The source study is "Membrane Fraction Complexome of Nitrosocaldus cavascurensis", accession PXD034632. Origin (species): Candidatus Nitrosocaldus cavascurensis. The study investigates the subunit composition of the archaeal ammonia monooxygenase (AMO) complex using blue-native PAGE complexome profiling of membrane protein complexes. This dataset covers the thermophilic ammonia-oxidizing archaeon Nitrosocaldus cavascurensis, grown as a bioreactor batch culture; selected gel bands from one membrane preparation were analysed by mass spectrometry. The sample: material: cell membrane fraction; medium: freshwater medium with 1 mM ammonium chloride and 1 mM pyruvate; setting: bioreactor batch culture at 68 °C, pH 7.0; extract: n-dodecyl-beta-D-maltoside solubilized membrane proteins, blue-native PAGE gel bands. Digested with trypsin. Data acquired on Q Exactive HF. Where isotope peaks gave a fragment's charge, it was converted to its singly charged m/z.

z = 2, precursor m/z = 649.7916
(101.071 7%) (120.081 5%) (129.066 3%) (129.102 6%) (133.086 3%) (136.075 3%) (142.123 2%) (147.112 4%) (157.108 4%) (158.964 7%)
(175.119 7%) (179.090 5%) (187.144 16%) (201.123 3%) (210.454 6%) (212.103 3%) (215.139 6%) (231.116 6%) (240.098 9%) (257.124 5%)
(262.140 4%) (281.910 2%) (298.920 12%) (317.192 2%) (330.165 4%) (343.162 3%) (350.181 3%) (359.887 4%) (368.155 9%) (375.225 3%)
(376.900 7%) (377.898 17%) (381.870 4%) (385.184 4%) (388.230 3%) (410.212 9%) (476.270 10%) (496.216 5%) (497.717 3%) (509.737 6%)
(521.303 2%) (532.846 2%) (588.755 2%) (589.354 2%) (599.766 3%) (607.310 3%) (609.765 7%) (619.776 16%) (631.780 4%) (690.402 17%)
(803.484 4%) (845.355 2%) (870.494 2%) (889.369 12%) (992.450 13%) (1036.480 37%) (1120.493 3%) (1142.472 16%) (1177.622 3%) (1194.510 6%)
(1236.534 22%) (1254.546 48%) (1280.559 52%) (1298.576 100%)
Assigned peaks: nothing assigned
Putative peptide: unknown